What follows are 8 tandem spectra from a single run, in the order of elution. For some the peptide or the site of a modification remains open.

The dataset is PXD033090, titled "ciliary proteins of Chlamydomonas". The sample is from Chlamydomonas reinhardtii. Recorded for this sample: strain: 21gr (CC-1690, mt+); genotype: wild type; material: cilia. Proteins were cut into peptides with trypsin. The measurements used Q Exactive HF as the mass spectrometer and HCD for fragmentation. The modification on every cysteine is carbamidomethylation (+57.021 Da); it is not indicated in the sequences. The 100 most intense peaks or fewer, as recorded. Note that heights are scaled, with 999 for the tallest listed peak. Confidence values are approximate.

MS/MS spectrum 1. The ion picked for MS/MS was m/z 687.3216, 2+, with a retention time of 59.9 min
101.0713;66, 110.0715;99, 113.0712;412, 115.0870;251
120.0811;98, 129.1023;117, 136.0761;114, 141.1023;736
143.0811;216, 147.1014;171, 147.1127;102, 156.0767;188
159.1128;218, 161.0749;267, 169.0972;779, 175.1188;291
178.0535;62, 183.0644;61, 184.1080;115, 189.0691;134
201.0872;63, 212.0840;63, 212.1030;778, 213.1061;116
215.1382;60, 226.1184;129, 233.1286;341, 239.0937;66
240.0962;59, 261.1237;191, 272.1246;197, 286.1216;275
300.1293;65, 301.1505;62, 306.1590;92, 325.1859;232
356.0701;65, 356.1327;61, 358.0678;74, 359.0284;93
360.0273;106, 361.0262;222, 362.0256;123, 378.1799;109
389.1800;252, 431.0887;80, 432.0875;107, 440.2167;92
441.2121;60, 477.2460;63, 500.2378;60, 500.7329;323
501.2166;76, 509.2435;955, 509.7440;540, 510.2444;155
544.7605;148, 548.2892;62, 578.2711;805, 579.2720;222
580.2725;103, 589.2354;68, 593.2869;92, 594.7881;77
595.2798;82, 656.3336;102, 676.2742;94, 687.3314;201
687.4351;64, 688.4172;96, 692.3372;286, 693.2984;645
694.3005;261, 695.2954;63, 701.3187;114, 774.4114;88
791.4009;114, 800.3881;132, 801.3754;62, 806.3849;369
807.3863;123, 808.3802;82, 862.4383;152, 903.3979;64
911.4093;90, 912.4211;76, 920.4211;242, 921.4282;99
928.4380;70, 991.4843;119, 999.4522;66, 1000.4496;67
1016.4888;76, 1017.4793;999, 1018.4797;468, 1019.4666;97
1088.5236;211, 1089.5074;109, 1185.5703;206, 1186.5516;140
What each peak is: 175.1188 = y1 +R, 578.2711 = y5, 693.2984 = y6 +N(deam), 806.3849 = y7 +L, 920.4211 = y8 +N, 1017.4793 = y9 +P, 509.2435 = y9++, 1088.5236 = y10 +A, 544.7605 = y10++, 1185.5703 = y11 +P, 593.2869 = y11++, 189.0691 = b2 +GM, 286.1216 = b3 +P, 676.2742 = y6-NH3, 903.3979 = y8-NH3, 1000.4496 = y9-NH3, 500.2378 = y9-H2O++, 500.7329 = y9-NH3++, 161.0749 = a2, 325.1859 = internal PNL, 440.2167 = internal PNLN(deam), 509.7440 = y9++ isotope, 510.2444 = y9++ 2nd isotope, 579.2720 = y5 isotope, 580.2725 = y5 2nd isotope, 694.3005 = y6 isotope, 807.3863 = y7 isotope, 921.4282 = y8 isotope, 1018.4797 = y9 isotope
Peptide: GMPAPNLN(deam)GTMNR, 99%

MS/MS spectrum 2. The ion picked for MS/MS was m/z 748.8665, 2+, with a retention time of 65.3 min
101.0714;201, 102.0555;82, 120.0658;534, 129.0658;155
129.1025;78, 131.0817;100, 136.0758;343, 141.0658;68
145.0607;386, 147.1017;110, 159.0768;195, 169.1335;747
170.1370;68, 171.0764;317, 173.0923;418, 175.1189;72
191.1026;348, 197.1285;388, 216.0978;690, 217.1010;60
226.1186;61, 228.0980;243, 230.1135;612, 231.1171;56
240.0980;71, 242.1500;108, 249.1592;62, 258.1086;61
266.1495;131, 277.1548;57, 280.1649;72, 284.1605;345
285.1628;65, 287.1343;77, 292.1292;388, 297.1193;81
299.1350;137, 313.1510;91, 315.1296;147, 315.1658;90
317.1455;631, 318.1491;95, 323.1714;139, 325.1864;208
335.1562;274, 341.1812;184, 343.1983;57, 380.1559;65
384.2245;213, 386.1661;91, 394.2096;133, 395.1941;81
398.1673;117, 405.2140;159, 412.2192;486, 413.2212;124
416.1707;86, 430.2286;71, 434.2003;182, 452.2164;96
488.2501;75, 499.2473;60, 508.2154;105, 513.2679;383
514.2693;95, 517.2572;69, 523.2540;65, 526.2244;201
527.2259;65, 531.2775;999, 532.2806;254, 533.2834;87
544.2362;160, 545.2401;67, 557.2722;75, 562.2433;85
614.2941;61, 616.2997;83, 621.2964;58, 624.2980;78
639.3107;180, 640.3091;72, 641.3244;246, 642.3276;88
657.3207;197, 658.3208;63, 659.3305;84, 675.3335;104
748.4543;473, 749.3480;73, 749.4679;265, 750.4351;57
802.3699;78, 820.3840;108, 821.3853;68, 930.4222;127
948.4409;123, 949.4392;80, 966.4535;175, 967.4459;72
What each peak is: 120.0658 = y1 +T, 191.1026 = y2 +A, 335.1562 = y4 +SG, 531.2775 = y6 +PV, 659.3305 = y7 +Q, 159.0768 = b2 +GT, 562.2433 = b7, 675.3335 = b8 +L, 966.4535 = b10 +YQ, 102.0555 = y1-H2O, 173.0923 = y2-H2O, 230.1135 = y3-H2O, 317.1455 = y4-H2O, 513.2679 = y6-H2O, 641.3244 = y7-H2O, 141.0658 = b2-H2O, 228.0980 = b3-H2O, 315.1296 = b4-H2O, 544.2362 = b7-H2O, 657.3207 = b8-H2O, 820.3840 = b9-H2O, 948.4409 = b10-H2O, 131.0817 = a2, 129.0658 = internal GA, 145.0607 = internal SG, 169.1335 = internal PV-CO, 197.1285 = internal PV, 216.0978 = internal SGA, 226.1186 = internal QP, 242.1500 = internal GAL, 249.1592 = internal LY-CO, 266.1495 = internal PVS-H2O, 277.1548 = internal LY, 284.1605 = internal PVS, 292.1292 = internal YQ, 315.1658 = internal VSGA, 325.1864 = internal QPV, 341.1812 = internal PVSG, 343.1983 = internal TGAL, 405.2140 = internal LYQ, 412.2192 = internal QPVS, 488.2501 = internal YQPV, 101.0714 = Q immonium, 136.0758 = Y immonium, 170.1370 = internal PV-CO isotope, 217.1010 = internal SGA isotope, 231.1171 = y3-H2O isotope, 285.1628 = internal PVS isotope, 318.1491 = y4-H2O isotope, 413.2212 = internal QPVS isotope, 514.2693 = y6-H2O isotope, 532.2806 = y6 isotope, 533.2834 = y6 2nd isotope, 545.2401 = b7-H2O isotope, 642.3276 = y7-H2O isotope, 658.3208 = b8-H2O isotope, 821.3853 = b9-H2O isotope, 949.4392 = b10-H2O isotope
Peptide: GTSSTGALYQPVSGAT, 99%

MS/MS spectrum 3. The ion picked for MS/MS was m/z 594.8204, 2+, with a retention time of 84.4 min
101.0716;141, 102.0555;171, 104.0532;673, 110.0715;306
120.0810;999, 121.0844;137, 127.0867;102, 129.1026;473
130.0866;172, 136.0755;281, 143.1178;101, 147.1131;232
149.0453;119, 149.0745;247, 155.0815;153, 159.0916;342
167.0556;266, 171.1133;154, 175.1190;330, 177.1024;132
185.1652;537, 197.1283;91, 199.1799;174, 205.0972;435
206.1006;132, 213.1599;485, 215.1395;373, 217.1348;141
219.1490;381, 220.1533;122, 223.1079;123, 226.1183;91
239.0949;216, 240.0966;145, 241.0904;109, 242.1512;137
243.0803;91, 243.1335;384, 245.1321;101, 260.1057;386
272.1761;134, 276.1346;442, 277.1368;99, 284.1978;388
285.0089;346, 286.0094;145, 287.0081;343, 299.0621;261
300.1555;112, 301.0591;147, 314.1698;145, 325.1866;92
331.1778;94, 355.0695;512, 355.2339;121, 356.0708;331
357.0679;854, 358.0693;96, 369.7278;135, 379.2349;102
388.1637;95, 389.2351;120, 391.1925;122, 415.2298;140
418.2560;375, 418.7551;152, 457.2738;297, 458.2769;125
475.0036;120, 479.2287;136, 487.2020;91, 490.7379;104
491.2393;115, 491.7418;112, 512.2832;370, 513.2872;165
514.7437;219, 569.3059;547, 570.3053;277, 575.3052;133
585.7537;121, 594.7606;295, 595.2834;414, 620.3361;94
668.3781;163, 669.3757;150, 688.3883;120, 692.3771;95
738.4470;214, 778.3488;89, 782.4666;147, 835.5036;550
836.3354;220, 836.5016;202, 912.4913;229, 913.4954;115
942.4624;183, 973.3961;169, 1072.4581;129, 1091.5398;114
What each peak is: 147.1131 = y1 +K, 415.2298 = y5, 512.2832 = y6 +P, 569.3059 = y7 +G, 668.3781 = y8 +V, 912.4913 = y10 +ML, 205.0972 = b2 +FG, 276.1346 = b3 +A, 129.1026 = y1-H2O, 130.0866 = y1-NH3, 177.1024 = a2, 260.1057 = internal GAM, 104.0532 = M immonium, 120.0810 = F immonium, 121.0844 = F immonium isotope, 206.1006 = b2 isotope, 277.1368 = b3 isotope, 513.2872 = y6 isotope, 570.3053 = y7 isotope, 669.3757 = y8 isotope, 913.4954 = y10 isotope
Peptide: FGAMLVGPPGGGK selected as M+1, 99%

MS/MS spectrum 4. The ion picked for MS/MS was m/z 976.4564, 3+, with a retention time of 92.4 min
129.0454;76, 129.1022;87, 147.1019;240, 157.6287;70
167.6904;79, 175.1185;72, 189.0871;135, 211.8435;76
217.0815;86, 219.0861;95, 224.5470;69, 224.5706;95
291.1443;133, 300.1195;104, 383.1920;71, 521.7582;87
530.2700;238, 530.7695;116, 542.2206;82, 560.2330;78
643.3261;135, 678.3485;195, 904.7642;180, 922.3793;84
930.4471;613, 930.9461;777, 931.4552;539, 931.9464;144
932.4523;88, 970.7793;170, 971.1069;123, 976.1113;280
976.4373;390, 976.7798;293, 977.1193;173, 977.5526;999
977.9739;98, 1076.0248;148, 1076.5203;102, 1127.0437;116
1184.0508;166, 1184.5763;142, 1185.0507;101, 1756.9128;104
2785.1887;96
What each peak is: 175.1185 = y1 +R, 530.2700 = y10++, 678.3485 = y13++ +APQ, 930.4471 = y17++, 1076.0248 = y19++ +YK, 217.0815 = b2 +DT, 560.2330 = b5 +TNQ, 521.7582 = y10-NH3++, 300.1195 = b3-H2O, 542.2206 = b5-H2O, 189.0871 = a2, 976.1113 = precursor+++, 530.7695 = y10++ isotope, 930.9461 = y17++ isotope, 931.4552 = y17++ 2nd isotope, 976.4373 = precursor+++ isotope, 976.7798 = precursor+++ 2nd isotope, 977.1193 = precursor+++ 3rd isotope, 1076.5203 = y19++ isotope
Peptide: DTTNQDTYKPFEMAPQPGSMTGRPTR selected as M+1, 90%

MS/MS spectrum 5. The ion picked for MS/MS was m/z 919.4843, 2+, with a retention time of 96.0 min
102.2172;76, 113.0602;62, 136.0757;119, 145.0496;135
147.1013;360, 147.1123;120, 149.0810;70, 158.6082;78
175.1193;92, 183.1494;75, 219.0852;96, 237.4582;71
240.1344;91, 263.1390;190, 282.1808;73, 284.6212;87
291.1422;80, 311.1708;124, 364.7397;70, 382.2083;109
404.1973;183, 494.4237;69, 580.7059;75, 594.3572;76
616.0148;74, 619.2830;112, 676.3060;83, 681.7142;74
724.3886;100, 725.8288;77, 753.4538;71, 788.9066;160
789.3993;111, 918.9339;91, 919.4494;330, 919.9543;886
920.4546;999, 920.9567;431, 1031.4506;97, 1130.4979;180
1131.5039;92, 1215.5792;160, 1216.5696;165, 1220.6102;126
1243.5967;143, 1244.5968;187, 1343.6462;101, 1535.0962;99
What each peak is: 175.1193 = y1 +R, 1031.4506 = y10, 1130.4979 = y11 +V, 1243.5967 = y12 +L, 282.1808 = b3 +IPA, 594.3572 = b7, 183.1494 = a2, 1131.5039 = y11 isotope, 1244.5968 = y12 isotope
Peptide: IPAAAAVLVEDGQGQGQGR selected as M+1, 60%

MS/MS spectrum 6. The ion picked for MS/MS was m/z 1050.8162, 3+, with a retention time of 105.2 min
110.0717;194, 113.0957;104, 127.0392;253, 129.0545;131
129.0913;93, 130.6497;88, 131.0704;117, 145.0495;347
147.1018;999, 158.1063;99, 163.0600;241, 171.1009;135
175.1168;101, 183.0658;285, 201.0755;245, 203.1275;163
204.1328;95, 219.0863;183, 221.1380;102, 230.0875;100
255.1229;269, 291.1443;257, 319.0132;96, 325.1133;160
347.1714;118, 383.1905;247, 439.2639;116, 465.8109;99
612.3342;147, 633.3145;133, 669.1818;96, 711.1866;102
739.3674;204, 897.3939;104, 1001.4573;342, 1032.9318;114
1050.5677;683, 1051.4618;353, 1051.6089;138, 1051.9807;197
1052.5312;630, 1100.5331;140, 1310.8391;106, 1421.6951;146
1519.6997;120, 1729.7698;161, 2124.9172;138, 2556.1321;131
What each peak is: 175.1168 = y1 +R, 633.3145 = y5, 1001.4573 = y9, 1100.5331 = y10 +V, 1729.7698 = y16, 739.3674 = b8, 897.3939 = y8-NH3, 110.0717 = H immonium
Peptide: LSGHSSAVTSVCFSPDGCSLVSGSHDETLR selected as M+1, 60%

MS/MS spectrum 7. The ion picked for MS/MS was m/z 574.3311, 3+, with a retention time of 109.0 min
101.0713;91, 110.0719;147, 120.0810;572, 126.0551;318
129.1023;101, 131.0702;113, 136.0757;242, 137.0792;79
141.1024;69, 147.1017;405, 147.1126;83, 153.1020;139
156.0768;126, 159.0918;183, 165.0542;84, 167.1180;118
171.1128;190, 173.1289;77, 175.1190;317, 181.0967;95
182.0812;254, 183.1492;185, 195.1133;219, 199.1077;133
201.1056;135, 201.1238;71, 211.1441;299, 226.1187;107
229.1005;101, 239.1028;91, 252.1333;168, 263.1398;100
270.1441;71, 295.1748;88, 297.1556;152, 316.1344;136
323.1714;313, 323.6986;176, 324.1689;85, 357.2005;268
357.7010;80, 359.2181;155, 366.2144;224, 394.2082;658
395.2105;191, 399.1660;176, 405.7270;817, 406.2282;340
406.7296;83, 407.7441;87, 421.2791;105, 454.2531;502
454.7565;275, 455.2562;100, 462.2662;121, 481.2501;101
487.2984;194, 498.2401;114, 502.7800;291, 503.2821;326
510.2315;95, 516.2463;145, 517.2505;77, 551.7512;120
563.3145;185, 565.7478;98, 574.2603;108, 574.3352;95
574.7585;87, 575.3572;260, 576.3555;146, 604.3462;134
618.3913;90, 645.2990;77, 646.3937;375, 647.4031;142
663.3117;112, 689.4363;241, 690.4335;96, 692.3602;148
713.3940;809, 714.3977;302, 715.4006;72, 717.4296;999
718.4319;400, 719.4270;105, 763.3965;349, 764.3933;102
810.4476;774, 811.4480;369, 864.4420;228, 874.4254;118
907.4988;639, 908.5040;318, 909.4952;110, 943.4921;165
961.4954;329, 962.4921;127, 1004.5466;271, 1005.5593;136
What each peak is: 175.1190 = y1 +R, 487.2984 = y5, 713.3940 = y7 +PE, 357.2005 = y7++, 810.4476 = y8 +P, 405.7270 = y8++, 907.4988 = y9 +P, 454.2531 = y9++, 1004.5466 = y10 +P, 502.7800 = y10++, 211.1441 = b2 +PL, 421.2791 = b4 +LP, 646.3937 = b7 +PGA, 717.4296 = b8 +A, 183.1492 = a2, 689.4363 = a8, 226.1187 = internal PGA, 252.1333 = internal PPG, 297.1556 = internal PGAA, 323.1714 = internal PPGA, 394.2082 = internal PPGAA, 357.7010 = y7++ isotope, 395.2105 = internal PPGAA isotope, 406.2282 = y8++ isotope, 406.7296 = y8++ 2nd isotope, 454.7565 = y9++ isotope, 455.2562 = y9++ 2nd isotope, 503.2821 = y10++ isotope, 647.4031 = b7 isotope, 690.4335 = a8 isotope, 714.3977 = y7 isotope, 715.4006 = y7 2nd isotope, 718.4319 = b8 isotope, 811.4480 = y8 isotope, 908.5040 = y9 isotope
Peptide: PLLPPGAAPPPPEVAAAR, 99%

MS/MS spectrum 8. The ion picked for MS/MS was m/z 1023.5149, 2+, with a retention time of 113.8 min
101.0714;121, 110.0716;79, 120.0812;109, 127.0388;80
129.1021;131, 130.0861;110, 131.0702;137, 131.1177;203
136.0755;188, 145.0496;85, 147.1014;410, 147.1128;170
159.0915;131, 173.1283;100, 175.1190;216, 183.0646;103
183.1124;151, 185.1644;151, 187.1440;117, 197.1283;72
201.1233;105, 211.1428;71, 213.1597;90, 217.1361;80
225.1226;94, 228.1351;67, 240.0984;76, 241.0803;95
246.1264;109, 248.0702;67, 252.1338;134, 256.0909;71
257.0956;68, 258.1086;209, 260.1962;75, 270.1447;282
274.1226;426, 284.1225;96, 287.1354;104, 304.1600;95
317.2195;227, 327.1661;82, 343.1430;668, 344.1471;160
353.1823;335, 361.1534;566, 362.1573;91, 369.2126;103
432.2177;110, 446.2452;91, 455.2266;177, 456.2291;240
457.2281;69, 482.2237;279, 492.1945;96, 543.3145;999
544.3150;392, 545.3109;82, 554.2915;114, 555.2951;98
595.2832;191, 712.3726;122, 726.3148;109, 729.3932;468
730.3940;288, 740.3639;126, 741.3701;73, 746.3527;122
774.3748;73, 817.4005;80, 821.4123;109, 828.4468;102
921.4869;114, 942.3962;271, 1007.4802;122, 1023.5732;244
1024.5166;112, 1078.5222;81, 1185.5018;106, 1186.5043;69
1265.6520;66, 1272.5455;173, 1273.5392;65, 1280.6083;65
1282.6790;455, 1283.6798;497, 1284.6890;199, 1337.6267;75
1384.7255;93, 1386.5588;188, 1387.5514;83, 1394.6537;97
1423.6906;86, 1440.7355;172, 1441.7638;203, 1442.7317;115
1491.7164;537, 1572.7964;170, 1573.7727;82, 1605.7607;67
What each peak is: 147.1128 = y1 +K, 260.1962 = y2 +L, 317.2195 = y3 +G, 543.3145 = y5 +PE, 729.3932 = y6 +W, 1282.6790 = y11, 1440.7355 = y13 +GT, 274.1226 = b2 +IC, 361.1534 = b3 +S, 129.1021 = y1-H2O, 130.0861 = y1-NH3, 712.3726 = y6-NH3, 1265.6520 = y11-NH3, 343.1430 = b3-H2O, 456.2291 = b4-H2O, 246.1264 = a2, 284.1225 = internal PEG, 327.1661 = internal PTQ, 455.2266 = internal PTQQ, 492.1945 = internal CSIM, 554.2915 = internal PTQQV, 101.0714 = Q immonium, 159.0915 = W immonium, 344.1471 = b3-H2O isotope, 362.1573 = b3 isotope, 457.2281 = b4-H2O isotope, 544.3150 = y5 isotope, 555.2951 = internal PTQQV isotope, 730.3940 = y6 isotope, 1283.6798 = y11 isotope, 1284.6890 = y11 2nd isotope
Peptide: ICSIMGTPTQQVWPEGLK selected as M+1, 95%